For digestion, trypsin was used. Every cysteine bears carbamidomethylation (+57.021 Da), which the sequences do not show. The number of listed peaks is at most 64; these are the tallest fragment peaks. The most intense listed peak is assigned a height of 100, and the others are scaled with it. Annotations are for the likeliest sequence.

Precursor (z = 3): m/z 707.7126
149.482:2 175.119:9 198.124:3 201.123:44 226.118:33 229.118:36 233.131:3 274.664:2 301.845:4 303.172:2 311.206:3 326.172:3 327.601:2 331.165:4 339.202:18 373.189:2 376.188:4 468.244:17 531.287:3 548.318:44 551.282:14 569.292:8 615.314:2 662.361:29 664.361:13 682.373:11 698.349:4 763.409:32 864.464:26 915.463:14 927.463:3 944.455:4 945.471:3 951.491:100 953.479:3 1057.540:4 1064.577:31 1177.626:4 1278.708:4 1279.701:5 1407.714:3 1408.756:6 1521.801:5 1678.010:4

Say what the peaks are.
175.119 [y1], 198.124 [int. PQ-CO], 201.123 [a2], 226.118 [int. PQ], 229.118 [b2], 274.664 [y4++], 339.202 [int. PQI], 373.189 [int. FPQ], 376.188 [b3], 468.244 [int. PQIE], 531.287 [y4-NH3], 548.318 [y4], 569.292 [int. PQIET], 662.361 [y5], 682.373 [int. PQIETL], 763.409 [y6], 864.464 [y7], 951.491 [y8], 1064.577 [y9], 1278.708 [y11], 1279.701 [y11 iso1]

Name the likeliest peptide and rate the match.
DLFPQIETLISTTNPYIR, high

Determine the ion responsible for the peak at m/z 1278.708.
The ion y11 accounts for m/z 1278.708: the last 11 residues (TLISTTNPYIR), charge 1+.